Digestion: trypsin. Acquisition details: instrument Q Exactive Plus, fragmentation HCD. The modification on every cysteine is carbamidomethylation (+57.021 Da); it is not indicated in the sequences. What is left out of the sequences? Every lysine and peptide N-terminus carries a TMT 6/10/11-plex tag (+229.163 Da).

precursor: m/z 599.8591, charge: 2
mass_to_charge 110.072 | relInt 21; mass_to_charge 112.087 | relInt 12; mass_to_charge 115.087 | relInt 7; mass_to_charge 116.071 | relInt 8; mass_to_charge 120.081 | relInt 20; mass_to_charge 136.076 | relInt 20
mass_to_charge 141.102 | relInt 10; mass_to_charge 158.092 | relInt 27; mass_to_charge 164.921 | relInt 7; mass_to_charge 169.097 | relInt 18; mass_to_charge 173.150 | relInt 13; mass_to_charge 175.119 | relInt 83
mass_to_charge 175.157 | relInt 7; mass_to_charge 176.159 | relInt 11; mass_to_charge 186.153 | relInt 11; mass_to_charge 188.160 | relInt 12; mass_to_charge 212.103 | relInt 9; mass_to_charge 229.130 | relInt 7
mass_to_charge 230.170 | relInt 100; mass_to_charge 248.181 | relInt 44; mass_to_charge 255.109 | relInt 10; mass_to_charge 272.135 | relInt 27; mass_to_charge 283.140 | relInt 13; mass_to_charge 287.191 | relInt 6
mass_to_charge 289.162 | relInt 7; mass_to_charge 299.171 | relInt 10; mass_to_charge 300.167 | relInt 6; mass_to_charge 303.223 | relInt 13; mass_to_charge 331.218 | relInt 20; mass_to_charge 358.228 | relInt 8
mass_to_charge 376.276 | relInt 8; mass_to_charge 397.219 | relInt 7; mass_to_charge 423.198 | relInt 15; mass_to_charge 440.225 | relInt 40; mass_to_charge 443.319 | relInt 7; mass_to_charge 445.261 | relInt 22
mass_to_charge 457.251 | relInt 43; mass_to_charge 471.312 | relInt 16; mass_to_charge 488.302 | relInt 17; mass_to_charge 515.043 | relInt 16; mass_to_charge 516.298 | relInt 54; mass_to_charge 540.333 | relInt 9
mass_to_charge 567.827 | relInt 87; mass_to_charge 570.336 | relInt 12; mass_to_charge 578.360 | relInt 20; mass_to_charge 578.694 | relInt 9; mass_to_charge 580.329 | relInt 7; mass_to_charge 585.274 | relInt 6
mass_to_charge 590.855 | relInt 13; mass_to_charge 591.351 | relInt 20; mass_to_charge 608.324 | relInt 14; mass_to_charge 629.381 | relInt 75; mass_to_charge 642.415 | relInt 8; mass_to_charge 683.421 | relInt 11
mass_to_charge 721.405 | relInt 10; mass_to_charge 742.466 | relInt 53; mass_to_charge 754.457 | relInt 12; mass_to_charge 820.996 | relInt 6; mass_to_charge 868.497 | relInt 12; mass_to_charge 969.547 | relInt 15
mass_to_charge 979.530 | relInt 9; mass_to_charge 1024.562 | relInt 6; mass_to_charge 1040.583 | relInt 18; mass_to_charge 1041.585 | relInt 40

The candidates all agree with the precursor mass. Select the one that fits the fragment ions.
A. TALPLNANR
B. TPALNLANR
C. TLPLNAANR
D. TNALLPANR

Answer: D
For the b and y ions, the match counts are 4 for A, 4 for B, 4 for C and 13 for D.

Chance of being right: 99%
Ion assignments: immonium R-NH3 = 112.087, internal PA-CO = 141.102, y1-NH3 = 158.092, internal PA = 169.097, y1 = 175.119, y4²⁺ = 229.130, intact tag = 230.170, y2-NH3 = 272.135, internal PAN = 283.140, y2 = 289.162, internal NAL = 299.171, a1 = 303.223, b1 = 331.218, y4-NH3 = 440.225, b2 = 445.261, y4 = 457.251, a3 = 488.302, b3 = 516.298, y5 = 570.336, p-H2O²⁺ = 590.855, p-NH3²⁺ = 591.351, b4 = 629.381, y6 = 683.421, b5 = 742.466, y7 = 754.457, y8 = 868.497